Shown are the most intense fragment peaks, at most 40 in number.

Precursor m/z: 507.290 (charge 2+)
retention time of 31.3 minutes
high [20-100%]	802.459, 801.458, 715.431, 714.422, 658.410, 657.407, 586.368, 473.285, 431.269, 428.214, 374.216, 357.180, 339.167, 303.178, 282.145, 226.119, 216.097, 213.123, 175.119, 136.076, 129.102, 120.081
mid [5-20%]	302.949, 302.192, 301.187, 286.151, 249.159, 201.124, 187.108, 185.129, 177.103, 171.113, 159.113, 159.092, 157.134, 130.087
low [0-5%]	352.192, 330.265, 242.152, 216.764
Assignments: y(1) (175.119); y(2) (303.178); y(3) (374.216); y(4) (473.285); y(5) (586.368); y(6) (657.407); y(7) (714.422); y(8) (801.458); b(2) (213.123); b(4) (357.180); b(5) (428.214); y(2)-17 (286.151); b(3)-18 (282.145); b(4)-18 (339.167); a(2) (185.129); int VS-28 (159.113); int VA (171.113); int VS (187.108); int SGA (216.097); int GAI (242.152)
ID: (+42.01)-AVSGAIVAQR, 99%
Modifications: acetylation on the N-terminus | Monoisotopic mass: 1012.5665 Da | Matched intensity: 65% | Protein match: Pleckstrin homology domain-containing family A member 1 (PLEKHA1, Q9HB21) | Taxon: Homo sapiens | Measured neutral mass: 1012.565 Da | Residues the ladder does not order: A1-V2

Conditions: Sample species: Homo sapiens. Proteins were subjected to digestion with trypsin. Fragmentation was done with HCD.